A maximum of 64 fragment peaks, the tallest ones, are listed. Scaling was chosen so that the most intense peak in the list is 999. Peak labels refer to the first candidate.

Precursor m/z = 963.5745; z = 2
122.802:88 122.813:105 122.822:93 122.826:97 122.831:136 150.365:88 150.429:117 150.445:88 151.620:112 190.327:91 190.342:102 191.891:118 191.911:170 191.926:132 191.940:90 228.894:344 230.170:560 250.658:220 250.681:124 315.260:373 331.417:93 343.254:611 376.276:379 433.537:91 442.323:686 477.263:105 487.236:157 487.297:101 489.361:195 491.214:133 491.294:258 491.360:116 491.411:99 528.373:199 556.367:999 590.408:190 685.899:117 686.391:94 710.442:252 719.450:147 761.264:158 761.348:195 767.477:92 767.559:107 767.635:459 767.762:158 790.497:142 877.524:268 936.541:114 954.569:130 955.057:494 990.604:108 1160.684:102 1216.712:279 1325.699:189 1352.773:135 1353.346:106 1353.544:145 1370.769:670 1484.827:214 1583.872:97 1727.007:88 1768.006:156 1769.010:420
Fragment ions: whole tag = 230.170; a1 = 315.260; b1 = 343.254; y1 = 376.276; b2 = 442.323; y7-NH3 2+ = 487.297; y2 = 489.361; a3 = 528.373; b3 = 556.367; y3 = 590.408; y11 2+ = 685.899; b5 = 710.442; y4 = 719.450; y5 = 790.497; y6 = 877.524; b7 = 936.541; parent-H2O 2+ = 954.569; parent-NH3 2+ = 955.057; y7 = 990.604; y9 = 1216.712; y11-H2O = 1352.773; y11 = 1370.769; y12 = 1484.827; y13 = 1583.872
Best match: [TMT6plex]-LVNPGPEISAETLK[TMT6plex]
Confidence: 99%
Mods: a TMT 6/10/11-plex tag on the N-terminus and a TMT 6/10/11-plex tag on K14 | Chemical formula: C81[13C]8H150N18[15N]2O26 | Precursor error: +5.5 ppm | Bonds covered: 11 of 13 | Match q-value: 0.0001 | Order not shown by the fragments: P4-G5, P6-E7

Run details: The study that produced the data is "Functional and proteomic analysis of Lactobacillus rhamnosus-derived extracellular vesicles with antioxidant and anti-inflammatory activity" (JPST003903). Sample organism: Lacticaseibacillus rhamnosus. Recorded for this sample: strain: BS-Pro-8 (KCTC 15876BP); material: bacterial vesicles (extracellular vesicles and cell-derived vesicles, pooled); method: TMT 6-plex, nano-LC C18, Orbitrap Exploris 480; tmt channels: extracellular vesicles and cell-derived vesicles. Digest: trypsin. Fragmentation used: HCD.